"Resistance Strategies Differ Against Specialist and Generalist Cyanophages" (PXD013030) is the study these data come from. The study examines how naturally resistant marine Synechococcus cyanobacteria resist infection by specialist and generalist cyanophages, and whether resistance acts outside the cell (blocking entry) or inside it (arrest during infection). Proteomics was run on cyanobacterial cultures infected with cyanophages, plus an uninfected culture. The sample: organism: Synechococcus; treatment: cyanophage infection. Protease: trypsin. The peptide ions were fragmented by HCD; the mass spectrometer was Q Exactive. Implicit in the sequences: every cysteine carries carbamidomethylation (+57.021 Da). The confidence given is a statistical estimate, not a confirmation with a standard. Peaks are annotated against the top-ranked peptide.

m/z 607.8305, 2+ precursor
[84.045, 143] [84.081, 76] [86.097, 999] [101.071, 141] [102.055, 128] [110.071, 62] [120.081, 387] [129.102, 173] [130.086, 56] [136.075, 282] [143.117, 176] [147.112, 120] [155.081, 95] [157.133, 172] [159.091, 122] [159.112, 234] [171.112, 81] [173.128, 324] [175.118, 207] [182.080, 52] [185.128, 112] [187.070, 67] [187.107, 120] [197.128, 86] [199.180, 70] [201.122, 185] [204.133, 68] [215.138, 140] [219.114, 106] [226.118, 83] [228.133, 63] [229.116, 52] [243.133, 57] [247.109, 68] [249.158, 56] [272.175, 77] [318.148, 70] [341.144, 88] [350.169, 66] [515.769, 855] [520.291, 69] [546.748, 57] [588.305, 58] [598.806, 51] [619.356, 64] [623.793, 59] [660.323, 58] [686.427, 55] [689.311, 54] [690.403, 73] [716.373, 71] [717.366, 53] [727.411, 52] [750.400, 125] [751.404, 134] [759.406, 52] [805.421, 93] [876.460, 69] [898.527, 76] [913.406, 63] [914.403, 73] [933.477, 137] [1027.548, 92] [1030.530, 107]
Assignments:
imm. L/I 86.10
y10^2+ 515.77
y1 175.12
a2 157.13
y9 933.48
b2 185.13
y10 1030.53
y7 805.42
int PGAD 341.14
int PGA 226.12
y4 520.29
y8 876.46
y5 619.36
Match: ALPGADAVMTLR, 99%
Modifications: none | Molecular formula: C52H91N15O16S | Explained intensity: 37% | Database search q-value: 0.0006 | Order taken from the database: A1-L2, D6-A7, M9-L11